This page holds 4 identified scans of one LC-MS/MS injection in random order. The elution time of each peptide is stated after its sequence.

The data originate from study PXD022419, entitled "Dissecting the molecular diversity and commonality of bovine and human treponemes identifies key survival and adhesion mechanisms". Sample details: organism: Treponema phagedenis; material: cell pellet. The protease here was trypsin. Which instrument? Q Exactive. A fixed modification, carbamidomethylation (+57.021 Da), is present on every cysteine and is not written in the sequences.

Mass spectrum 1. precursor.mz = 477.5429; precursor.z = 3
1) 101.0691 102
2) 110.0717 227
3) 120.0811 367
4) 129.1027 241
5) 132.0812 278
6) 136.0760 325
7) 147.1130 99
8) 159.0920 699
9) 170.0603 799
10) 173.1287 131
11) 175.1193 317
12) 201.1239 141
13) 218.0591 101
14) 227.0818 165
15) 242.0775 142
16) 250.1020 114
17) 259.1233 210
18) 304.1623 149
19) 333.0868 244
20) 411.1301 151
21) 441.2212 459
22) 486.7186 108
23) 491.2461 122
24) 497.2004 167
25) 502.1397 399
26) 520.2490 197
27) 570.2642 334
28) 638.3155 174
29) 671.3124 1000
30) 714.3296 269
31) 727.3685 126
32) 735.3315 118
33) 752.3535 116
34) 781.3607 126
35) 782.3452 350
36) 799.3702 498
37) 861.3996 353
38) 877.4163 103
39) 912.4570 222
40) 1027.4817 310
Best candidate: WGCDLQTEHER, secure
Peaks accounted for: 110.0717 immonium H, 159.0920 immonium W, 175.1193 y1, 218.0591 int(GC), 304.1623 y2, 333.0868 int(GCD), 441.2212 y3, 497.2004 int(TEHE), 570.2642 y4, 671.3124 y5, 781.3607 y6-H2O, 782.3452 y6-NH3, 799.3702 y6, 912.4570 y7, 1027.4817 y8
Eluted at 29.2 min

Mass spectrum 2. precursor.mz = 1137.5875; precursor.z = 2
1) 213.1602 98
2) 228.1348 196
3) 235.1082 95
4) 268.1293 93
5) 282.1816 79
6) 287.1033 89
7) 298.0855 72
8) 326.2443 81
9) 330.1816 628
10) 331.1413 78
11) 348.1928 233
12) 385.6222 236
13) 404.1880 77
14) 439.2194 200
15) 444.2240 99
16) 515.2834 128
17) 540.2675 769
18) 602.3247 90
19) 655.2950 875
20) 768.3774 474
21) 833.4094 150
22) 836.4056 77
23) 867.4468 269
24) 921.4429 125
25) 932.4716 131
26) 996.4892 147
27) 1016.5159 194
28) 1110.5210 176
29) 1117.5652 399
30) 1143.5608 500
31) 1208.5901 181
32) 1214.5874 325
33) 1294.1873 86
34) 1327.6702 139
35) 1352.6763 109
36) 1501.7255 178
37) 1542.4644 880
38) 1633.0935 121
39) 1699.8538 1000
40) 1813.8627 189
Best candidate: FSIINPTSSLAFEVLN[+0.9840]TYEK, secure
Peaks accounted for: 213.1602 int(VL), 228.1348 int(IN), 235.1082 b2, 330.1816 b3-H2O, 348.1928 b3, 439.2194 y3, 540.2675 y4, 655.2950 y5, 768.3774 y6, 867.4468 y7, 996.4892 y8, 1143.5608 y9, 1214.5874 y10, 1327.6702 y11, 1699.8538 y15
Eluted at 77.7 min

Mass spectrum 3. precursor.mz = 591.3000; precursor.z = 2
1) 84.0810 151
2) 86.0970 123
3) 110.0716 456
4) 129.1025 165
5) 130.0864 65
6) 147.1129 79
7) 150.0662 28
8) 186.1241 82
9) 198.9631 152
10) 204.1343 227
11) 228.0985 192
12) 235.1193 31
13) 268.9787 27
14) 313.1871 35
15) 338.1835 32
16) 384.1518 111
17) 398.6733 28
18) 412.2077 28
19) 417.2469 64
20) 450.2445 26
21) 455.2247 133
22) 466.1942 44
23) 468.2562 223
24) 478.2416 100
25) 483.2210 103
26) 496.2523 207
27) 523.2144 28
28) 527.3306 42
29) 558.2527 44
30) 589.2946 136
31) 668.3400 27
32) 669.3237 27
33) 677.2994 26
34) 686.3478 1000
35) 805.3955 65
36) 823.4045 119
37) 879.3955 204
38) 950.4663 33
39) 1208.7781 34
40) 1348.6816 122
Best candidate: GTSIHPGN[+0.9840]NVGK, probable; GTSIHPGNN[+0.9840]VGK, outside chance
Peaks accounted for, taking the likeliest candidate: 84.0810 immonium K-NH3, 86.0970 immonium L/I, 110.0716 immonium H, 129.1025 y1-H2O, 130.0864 y1-NH3, 147.1129 y1, 186.1241 y2-H2O, 204.1343 y2, 228.0985 b3-H2O, 235.1193 int(HP), 338.1835 int(SIH), 384.1518 int(PGN[+0.9840]N), 412.2077 y8++, 417.2469 y4, 468.2562 a5, 478.2416 b5-H2O, 483.2210 int(PGN[+0.9840]NV), 496.2523 b5, 589.2946 y6, 669.3237 y7-NH3, 686.3478 y7, 823.4045 y8, 879.3955 b9
Eluted at 18.9 min

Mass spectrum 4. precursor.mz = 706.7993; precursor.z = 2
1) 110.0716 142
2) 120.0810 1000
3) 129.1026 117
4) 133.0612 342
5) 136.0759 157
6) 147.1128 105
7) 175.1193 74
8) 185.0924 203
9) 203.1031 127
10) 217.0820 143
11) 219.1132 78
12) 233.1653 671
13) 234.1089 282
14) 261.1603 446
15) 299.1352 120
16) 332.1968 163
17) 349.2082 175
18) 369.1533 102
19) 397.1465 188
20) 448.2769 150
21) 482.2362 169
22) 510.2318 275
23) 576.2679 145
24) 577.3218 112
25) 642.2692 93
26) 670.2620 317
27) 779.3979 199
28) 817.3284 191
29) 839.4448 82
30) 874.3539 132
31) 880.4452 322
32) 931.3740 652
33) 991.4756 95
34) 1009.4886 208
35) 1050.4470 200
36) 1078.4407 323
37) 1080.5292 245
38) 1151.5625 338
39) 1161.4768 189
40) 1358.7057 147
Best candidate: SGDHLCFGGFTTN, secure
Peaks accounted for: 110.0716 immonium H, 120.0810 immonium F, 133.0612 y1, 185.0924 int(TT-H2O), 203.1031 int(TT), 217.0820 y2-NH3, 234.1089 y2, 369.1533 a4, 397.1465 b4, 482.2362 a5, 510.2318 b5, 642.2692 a6, 670.2620 b6, 817.3284 b7, 874.3539 b8, 931.3740 b9, 1050.4470 a10, 1078.4407 b10, 1161.4768 b11-H2O
Eluted at 53.2 min